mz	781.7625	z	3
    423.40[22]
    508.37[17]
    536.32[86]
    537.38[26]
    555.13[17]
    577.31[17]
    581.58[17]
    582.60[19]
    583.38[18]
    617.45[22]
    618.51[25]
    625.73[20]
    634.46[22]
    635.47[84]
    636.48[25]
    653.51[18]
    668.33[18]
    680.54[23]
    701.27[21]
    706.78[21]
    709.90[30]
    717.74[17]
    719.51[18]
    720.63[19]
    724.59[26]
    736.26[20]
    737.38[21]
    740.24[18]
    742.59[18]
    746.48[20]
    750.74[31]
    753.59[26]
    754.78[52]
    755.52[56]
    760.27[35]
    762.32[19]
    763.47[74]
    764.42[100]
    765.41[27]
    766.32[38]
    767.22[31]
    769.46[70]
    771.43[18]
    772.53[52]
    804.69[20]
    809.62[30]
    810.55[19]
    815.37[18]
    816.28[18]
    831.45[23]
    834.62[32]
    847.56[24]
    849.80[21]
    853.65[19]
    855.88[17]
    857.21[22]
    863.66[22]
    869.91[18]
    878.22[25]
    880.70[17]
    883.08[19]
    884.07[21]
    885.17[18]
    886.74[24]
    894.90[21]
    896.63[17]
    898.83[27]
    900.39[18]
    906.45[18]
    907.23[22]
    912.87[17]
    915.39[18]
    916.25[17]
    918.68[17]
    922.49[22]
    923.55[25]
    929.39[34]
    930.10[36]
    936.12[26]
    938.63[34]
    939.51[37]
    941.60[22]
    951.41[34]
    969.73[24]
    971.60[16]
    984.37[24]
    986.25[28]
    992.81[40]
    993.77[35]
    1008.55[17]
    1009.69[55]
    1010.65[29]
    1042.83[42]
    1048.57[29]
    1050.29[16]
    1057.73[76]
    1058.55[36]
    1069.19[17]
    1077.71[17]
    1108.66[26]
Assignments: [(680.54, "y6"), (809.62, "y7"), (938.63, "y8"), (1009.69, "y9"), (1108.66, "y10"), (929.39, "y17 2+"), (1057.73, "y19 2+"), (762.32, "b6"), (618.51, "b11 2+"), (986.25, "b18 2+"), (1042.83, "b19 2+"), (810.55, "y7 isotope"), (1010.65, "y9 isotope")]
Match: TKEQFQFALAAVAEEVHAILK - 0.99
Theoretical neutral mass: 2342.2634 Da | Error: +1.0 ppm | Backbone bonds with an ion: 10 of 20 | Measured neutral mass: 2342.266 Da

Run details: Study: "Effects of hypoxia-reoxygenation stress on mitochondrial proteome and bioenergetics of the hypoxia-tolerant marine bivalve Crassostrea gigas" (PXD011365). Taxonomy: Magallana gigas. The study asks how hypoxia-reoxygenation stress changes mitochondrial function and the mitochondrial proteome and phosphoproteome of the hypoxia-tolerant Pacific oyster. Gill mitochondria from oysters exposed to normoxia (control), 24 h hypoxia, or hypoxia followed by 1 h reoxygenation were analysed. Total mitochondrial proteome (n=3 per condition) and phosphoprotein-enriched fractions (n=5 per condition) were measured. Recorded for this sample: material: gill mitochondria; extract: phosphoprotein-enriched mitochondrial proteins. Proteins were digested with trypsin. Low-resolution MS/MS; allow 0.5 m/z on fragment masses.